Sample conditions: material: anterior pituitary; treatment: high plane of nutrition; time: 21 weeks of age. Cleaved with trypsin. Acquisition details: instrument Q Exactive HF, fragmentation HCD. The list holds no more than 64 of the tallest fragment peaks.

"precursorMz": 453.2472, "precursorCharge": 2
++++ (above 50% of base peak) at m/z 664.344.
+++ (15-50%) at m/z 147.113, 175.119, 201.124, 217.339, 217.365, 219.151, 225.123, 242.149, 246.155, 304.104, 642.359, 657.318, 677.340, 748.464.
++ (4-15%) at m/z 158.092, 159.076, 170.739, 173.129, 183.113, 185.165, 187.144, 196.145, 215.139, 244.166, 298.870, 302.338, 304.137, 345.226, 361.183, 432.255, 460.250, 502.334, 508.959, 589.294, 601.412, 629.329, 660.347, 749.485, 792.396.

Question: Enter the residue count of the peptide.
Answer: Length: 8 residues.

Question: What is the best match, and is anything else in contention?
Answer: LQTMSGLR [0.98]

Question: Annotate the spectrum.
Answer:
- 175.12: y1
- 345.23: y3
- 432.26: y4
- 664.34: y6
- 792.40: y7
- 242.15: b2
- 158.09: y1-NH3
- 225.12: b2-NH3
Likely also present: IREEEIEVDAR [z=3] - y2 246.16, y3 361.18, y4 460.25, y5 589.29, b5 657.32